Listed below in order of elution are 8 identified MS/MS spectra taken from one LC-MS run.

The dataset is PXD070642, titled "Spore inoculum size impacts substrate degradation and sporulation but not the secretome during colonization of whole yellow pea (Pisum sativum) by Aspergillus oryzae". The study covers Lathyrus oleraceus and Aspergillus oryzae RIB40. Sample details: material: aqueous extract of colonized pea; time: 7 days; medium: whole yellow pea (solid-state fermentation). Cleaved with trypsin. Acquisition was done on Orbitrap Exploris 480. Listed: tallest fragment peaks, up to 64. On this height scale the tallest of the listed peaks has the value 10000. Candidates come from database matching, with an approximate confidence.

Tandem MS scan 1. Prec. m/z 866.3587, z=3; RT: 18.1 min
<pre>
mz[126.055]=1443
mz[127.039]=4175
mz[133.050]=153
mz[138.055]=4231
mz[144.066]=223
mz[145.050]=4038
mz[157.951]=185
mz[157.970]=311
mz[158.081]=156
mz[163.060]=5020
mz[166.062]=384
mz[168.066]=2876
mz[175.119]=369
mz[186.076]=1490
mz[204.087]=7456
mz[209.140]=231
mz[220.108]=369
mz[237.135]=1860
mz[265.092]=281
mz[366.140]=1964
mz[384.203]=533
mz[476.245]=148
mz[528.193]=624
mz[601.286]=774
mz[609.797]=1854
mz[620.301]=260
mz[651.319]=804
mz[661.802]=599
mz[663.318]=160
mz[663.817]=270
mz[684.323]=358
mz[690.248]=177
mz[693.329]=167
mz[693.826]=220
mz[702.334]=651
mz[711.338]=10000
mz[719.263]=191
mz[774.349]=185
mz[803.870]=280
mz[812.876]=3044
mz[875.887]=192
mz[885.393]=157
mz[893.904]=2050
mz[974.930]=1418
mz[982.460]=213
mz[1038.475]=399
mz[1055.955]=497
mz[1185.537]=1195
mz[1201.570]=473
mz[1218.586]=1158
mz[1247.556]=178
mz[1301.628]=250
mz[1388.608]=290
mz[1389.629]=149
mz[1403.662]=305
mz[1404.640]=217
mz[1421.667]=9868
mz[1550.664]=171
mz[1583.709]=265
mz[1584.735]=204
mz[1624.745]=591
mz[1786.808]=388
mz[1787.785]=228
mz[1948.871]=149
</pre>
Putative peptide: VHFTN[Glycan:HexNAc2Hex6]GSSVDR (confidence 0.90)
Order taken from the database: V1-H2, T4-N5, G6-S7, S8-D10
Labelled peaks: 138.06 is oxonium HexNAc fragment, 144.07 is oxonium HexNAc fragment, 168.07 is oxonium HexNAc-2H2O, 175.12 is y1, 186.08 is oxonium HexNAc-H2O, 204.09 is oxonium HexNAc, 209.14 is a2, 237.14 is b2, 366.14 is oxonium HexHexNAc, 384.20 is b3, 476.25 is y4, 528.19 is oxonium Hex2HexNAc, 609.80 is Y0++, 620.30 is y6, 711.34 is Y1++, 812.88 is Y2++, 893.90 is Y3++, 974.93 is Y4++, 982.46 is y9, 1055.96 is Y5++, 1218.59 is Y0, 1421.67 is Y1, 1624.75 is Y2, 1786.81 is Y3

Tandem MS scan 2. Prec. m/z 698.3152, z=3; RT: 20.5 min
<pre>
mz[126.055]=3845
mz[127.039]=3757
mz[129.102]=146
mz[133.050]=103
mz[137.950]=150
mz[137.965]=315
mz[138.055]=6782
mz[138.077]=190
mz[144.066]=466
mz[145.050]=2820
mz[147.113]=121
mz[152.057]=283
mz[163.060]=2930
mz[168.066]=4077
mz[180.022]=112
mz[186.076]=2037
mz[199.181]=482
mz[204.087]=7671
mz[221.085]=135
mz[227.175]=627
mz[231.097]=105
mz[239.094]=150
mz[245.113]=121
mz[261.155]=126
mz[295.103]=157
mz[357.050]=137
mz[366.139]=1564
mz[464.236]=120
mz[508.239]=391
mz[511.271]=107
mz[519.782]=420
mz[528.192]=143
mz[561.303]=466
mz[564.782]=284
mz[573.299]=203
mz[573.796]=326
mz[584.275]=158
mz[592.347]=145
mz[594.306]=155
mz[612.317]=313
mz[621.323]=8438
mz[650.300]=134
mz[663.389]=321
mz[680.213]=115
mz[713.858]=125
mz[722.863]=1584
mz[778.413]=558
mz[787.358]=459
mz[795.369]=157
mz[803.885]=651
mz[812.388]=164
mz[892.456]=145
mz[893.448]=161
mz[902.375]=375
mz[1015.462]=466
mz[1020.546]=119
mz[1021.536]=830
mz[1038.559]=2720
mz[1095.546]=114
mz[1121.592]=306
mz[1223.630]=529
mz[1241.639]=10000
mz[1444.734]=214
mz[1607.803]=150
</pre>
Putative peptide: ILIDHADN[Glycan:HexNAc2Hex4]K (confidence 0.90)
Order taken from the database: I3-D4
Labelled peaks: 129.10 is y1-H2O, 138.06 is oxonium HexNAc fragment, 144.07 is oxonium HexNAc fragment, 147.11 is y1, 168.07 is oxonium HexNAc-2H2O, 186.08 is oxonium HexNAc-H2O, 199.18 is a2, 204.09 is oxonium HexNAc, 227.18 is b2, 261.16 is y2, 366.14 is oxonium HexHexNAc, 519.78 is Y0++, 528.19 is oxonium Hex2HexNAc, 584.28 is y5, 592.35 is b5, 621.32 is Y1++, 663.39 is b6, 722.86 is Y2++, 778.41 is b7, 795.37 is y7-NH3, 803.89 is Y3++, 812.39 is y7, 892.46 is b8, 1038.56 is Y0, 1241.64 is Y1, 1444.73 is Y2

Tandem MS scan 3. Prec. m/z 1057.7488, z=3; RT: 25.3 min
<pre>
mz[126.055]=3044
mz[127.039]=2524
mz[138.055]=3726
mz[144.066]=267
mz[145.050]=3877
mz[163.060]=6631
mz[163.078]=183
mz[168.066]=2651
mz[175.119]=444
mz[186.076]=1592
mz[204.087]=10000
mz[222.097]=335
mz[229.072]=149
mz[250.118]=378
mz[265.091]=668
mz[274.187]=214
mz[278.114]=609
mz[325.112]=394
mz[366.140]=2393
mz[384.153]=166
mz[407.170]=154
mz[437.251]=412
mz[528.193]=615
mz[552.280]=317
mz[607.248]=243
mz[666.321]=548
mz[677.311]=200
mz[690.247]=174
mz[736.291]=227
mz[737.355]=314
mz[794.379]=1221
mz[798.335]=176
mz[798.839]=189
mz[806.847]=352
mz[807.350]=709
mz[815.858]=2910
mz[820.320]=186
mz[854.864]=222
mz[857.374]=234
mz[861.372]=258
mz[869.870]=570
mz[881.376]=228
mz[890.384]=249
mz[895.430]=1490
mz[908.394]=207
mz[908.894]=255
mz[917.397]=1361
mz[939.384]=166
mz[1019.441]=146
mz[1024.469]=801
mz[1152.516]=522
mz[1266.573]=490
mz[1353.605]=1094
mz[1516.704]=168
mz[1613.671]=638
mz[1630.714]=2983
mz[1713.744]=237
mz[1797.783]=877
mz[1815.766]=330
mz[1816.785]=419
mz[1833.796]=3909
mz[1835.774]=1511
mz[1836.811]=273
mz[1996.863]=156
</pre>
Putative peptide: N[Glycan:HexNAc2Hex7]YSNQETGANDYVR (confidence 0.90)
Order taken from the database: N1-Y2
Labelled peaks: 138.06 is oxonium HexNAc fragment, 144.07 is oxonium HexNAc fragment, 168.07 is oxonium HexNAc-2H2O, 175.12 is y1, 186.08 is oxonium HexNAc-H2O, 204.09 is oxonium HexNAc, 250.12 is a2, 274.19 is y2, 278.11 is b2, 366.14 is oxonium HexHexNAc, 437.25 is y3, 528.19 is oxonium Hex2HexNAc, 552.28 is y4, 607.25 is b5, 666.32 is y5, 677.31 is y12++, 736.29 is b6, 737.36 is y6, 794.38 is y7, 815.86 is Y0++, 820.32 is b7-NH3, 895.43 is y8, 917.40 is Y1++, 1024.47 is y9, 1152.52 is y10, 1266.57 is y11, 1353.61 is y12, 1630.71 is Y0, 1833.80 is Y1

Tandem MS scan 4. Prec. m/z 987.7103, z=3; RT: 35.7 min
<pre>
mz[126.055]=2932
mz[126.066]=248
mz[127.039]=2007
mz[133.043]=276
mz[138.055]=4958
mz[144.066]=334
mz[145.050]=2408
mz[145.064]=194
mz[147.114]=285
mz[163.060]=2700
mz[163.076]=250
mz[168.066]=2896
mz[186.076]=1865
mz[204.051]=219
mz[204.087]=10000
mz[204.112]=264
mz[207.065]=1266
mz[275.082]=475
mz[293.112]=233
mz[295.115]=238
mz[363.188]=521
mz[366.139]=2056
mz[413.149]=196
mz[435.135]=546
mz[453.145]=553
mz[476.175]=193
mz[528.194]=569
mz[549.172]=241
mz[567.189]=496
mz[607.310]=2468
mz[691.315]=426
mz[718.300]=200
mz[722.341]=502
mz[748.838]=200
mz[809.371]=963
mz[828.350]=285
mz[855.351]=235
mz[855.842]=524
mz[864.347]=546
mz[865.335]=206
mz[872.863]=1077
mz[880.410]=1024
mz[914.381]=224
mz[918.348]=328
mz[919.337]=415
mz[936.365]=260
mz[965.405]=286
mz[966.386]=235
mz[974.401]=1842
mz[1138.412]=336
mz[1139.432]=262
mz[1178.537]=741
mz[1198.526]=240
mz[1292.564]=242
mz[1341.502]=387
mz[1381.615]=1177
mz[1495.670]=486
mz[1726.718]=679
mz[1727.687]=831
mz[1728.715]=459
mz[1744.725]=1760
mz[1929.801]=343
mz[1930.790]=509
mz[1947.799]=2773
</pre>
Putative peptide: EYC[Carbamidomethyl]NPSN[Glycan:HexNAc2Hex5]ASDPFSEK (confidence 0.90)
Order taken from the database: E1-Y2, P5-N7, P11-F12, S13-E14
Labelled peaks: 133.04 is imm C(cam), 138.06 is oxonium HexNAc fragment, 144.07 is oxonium HexNAc fragment, 147.11 is y1, 168.07 is oxonium HexNAc-2H2O, 186.08 is oxonium HexNAc-H2O, 204.09 is oxonium HexNAc, 275.08 is internal C[Carbamidomethyl]N, 293.11 is b2, 363.19 is y3, 366.14 is oxonium HexHexNAc, 435.14 is b3-H2O, 453.15 is b3, 528.19 is oxonium Hex2HexNAc, 549.17 is b4-H2O, 567.19 is b4, 607.31 is y5, 718.30 is y13-NH3++, 722.34 is y6, 809.37 is y7, 872.86 is Y0++, 880.41 is y8, 918.35 is b8-H2O, 919.34 is b8-NH3, 936.37 is b8, 974.40 is Y1++, 1138.41 is b10, 1178.54 is y11, 1292.56 is y12, 1744.73 is Y0, 1947.80 is Y1

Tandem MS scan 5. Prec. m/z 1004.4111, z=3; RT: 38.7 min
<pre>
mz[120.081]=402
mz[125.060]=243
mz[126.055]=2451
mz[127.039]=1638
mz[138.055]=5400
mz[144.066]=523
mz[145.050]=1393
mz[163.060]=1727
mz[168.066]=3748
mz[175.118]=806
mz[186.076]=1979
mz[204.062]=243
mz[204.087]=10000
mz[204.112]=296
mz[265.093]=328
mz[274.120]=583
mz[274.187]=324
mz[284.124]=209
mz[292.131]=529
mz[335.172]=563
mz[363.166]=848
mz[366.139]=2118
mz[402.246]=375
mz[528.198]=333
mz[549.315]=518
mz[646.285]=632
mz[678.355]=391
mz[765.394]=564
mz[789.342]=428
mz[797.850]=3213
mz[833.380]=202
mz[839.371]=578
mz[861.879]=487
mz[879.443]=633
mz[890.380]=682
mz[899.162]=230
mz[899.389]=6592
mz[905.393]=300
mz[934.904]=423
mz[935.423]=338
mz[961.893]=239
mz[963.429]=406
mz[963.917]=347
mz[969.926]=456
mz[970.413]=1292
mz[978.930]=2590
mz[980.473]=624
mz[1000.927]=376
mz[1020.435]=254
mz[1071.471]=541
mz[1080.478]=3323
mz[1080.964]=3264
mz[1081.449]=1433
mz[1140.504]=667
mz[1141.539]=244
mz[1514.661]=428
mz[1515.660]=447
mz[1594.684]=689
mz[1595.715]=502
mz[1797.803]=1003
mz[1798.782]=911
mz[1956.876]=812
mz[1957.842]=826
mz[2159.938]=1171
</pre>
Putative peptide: FSGAPGEGN[Glycan:HexNAc2Hex4]C[Carbamidomethyl]TNSEFQVR (confidence 0.90)
Order taken from the database: P5-E7, G8-N9
Labelled peaks: 120.08 is imm F, 138.06 is oxonium HexNAc fragment, 144.07 is oxonium HexNAc fragment, 168.07 is oxonium HexNAc-2H2O, 175.12 is y1, 186.08 is oxonium HexNAc-H2O, 204.09 is oxonium HexNAc, 274.12 is b3-H2O, 274.19 is y2, 284.12 is internal PGE, 292.13 is b3, 335.17 is a4, 363.17 is b4, 366.14 is oxonium HexHexNAc, 402.25 is y3, 528.20 is oxonium Hex2HexNAc, 549.32 is y4, 646.29 is b7, 678.36 is y5, 765.39 is y6, 789.34 is y14-NH3++, 797.85 is y14++, 833.38 is y15++, 861.88 is y16++, 879.44 is y7, 905.39 is y17++, 978.93 is Y0++, 980.47 is y8, 1080.48 is Y1++, 1140.50 is y9, 1594.68 is y14, 1956.88 is Y0, 2159.94 is Y1

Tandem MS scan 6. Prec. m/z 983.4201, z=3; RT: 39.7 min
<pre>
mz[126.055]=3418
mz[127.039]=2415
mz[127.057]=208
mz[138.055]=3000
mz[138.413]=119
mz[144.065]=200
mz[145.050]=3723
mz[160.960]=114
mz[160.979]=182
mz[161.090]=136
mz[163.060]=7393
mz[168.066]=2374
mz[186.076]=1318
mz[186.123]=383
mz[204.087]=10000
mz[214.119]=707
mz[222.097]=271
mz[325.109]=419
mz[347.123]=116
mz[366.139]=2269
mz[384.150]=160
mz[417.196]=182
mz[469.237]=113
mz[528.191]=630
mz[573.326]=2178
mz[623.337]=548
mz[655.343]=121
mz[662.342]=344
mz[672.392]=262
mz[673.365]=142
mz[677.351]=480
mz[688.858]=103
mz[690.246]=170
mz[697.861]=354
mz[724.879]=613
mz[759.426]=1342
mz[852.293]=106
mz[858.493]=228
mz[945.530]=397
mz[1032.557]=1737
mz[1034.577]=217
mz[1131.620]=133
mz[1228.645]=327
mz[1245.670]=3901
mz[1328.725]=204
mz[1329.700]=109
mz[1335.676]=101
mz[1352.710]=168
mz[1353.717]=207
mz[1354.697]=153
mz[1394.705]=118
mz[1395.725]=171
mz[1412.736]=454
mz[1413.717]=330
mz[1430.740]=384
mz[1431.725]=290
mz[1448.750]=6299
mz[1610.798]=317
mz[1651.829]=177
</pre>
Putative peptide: N[Glycan:HexNAc2Hex8]VSSVSVPSLEK (confidence 0.90)
Order taken from the database: P8-K12
Labelled peaks: 138.06 is oxonium HexNAc fragment, 144.07 is oxonium HexNAc fragment, 168.07 is oxonium HexNAc-2H2O, 186.08 is oxonium HexNAc-H2O, 186.12 is a2, 204.09 is oxonium HexNAc, 214.12 is b2, 366.14 is oxonium HexHexNAc, 469.24 is b5-H2O, 528.19 is oxonium Hex2HexNAc, 573.33 is y5, 623.34 is Y0++, 655.34 is b7-H2O, 672.39 is y6, 724.88 is Y1++, 759.43 is y7, 858.49 is y8, 945.53 is y9, 1032.56 is y10, 1131.62 is y11, 1245.67 is Y0, 1448.75 is Y1, 1651.83 is Y2

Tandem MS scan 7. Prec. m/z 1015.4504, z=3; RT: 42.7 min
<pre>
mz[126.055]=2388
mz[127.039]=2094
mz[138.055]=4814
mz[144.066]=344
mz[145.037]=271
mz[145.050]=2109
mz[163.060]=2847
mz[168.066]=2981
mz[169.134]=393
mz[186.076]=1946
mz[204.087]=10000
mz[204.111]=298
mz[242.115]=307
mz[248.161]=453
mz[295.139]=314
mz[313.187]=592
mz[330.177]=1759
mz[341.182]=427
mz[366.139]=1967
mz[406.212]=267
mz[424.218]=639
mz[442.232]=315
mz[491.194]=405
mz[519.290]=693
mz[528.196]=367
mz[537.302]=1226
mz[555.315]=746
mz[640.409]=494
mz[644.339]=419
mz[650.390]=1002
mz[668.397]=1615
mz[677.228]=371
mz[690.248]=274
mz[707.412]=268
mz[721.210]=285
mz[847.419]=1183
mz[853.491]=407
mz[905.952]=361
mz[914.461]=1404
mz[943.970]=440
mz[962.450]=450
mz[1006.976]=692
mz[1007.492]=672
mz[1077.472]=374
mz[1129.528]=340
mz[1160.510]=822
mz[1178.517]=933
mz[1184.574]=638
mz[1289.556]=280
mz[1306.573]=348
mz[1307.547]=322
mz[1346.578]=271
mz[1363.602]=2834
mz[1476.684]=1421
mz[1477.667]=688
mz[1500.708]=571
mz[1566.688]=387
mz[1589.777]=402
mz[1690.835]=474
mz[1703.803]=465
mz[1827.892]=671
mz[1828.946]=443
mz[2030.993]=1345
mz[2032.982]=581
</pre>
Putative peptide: SGPVTLLGQTDDPNN[Glycan:HexNAc2Hex5]ATK (confidence 0.90)
Order taken from the database: S1-P3, G8-Q9, T10-D12, P13-A16, T17-K18
Labelled peaks: 138.06 is oxonium HexNAc fragment, 144.07 is oxonium HexNAc fragment, 168.07 is oxonium HexNAc-2H2O, 186.08 is oxonium HexNAc-H2O, 204.09 is oxonium HexNAc, 242.12 is b3, 248.16 is y2, 313.19 is a4, 341.18 is b4, 366.14 is oxonium HexHexNAc, 424.22 is b5-H2O, 442.23 is b5, 528.20 is oxonium Hex2HexNAc, 537.30 is b6-H2O, 555.32 is b6, 640.41 is a7, 644.34 is y6, 650.39 is b7-H2O, 668.40 is b7, 707.41 is b8-H2O, 853.49 is b9, 914.46 is Y0++, 1160.51 is y11, 1184.57 is b12, 1827.89 is Y0, 2030.99 is Y1

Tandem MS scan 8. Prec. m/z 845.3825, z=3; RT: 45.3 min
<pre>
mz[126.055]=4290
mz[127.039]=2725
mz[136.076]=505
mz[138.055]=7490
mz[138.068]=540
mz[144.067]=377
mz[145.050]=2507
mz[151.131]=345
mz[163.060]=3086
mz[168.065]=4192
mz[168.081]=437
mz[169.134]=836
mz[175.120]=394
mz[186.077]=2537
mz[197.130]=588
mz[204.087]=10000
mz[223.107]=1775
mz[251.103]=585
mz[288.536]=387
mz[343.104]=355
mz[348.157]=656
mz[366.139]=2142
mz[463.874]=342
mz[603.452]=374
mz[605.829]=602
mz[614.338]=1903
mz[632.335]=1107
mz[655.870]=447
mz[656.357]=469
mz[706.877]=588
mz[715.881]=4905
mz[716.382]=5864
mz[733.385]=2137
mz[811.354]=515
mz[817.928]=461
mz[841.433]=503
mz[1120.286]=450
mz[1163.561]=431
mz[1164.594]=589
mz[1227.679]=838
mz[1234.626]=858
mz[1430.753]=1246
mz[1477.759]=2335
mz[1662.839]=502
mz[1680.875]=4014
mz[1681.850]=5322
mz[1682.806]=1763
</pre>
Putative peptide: SYPVAN[Glycan:HexNAc2Hex4]LTTENIR at M+2 (confidence 0.90)
Order taken from the database: S1-Y2, V4-L7, T9-I12
Labelled peaks: 136.08 is imm Y, 138.06 is oxonium HexNAc fragment, 144.07 is oxonium HexNAc fragment, 168.07 is oxonium HexNAc-2H2O, 169.13 is internal PV-CO, 175.12 is y1, 186.08 is oxonium HexNAc-H2O, 197.13 is internal PV, 204.09 is oxonium HexNAc, 223.11 is a2, 251.10 is b2, 348.16 is b3, 366.14 is oxonium HexHexNAc, 605.83 is y11-NH3++, 614.34 is y11++, 632.34 is y5, 733.39 is y6, 1227.68 is y11, 1477.76 is Y0, 1680.88 is Y1